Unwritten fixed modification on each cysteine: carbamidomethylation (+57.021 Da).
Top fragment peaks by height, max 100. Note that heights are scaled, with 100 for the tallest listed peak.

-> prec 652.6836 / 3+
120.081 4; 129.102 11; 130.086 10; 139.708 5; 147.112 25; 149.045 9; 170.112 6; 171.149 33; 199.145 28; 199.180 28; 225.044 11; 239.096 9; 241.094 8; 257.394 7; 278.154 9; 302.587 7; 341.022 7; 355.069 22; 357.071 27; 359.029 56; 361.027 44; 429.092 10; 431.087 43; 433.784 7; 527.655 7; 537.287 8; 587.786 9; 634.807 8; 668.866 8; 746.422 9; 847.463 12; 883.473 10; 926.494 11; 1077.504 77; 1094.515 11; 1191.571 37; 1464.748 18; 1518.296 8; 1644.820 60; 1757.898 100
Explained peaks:
147.112  y(1)
278.154  y(2)
847.463  y(8)
537.287  y(10)²⁺
1644.820  y(14)
1757.898  y(15)
199.145  b(2)
746.422  b(6)
883.473  b(7)
668.866  b(12)²⁺
1464.748  b(13)
129.102  y(1)-H2O
130.086  y(1)-NH3
171.149  a(2)
Sequence: VVIYDRHPEGVAQITMK
Certainty: almost certain
PTMs: none
Formula: C87H142N24O25S
Monoisotopic mass: 1955.0299 Da
Share of listed intensity explained: 42%
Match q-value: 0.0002
Neutral mass: 1955.029 Da

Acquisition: The study's record names Spodoptera frugiperda and Trichoplusia ni. The sample: strain: High Five; material: cells; extract: tryptic peptides, high pH reversed-phase prefractionated; method: MaxQuant Andromeda peak list, HCD FTMS. Protein digestion was performed with trypsin. Multiply charged fragments may be listed at their singly charged m/z, since the data were charge-deconvoluted.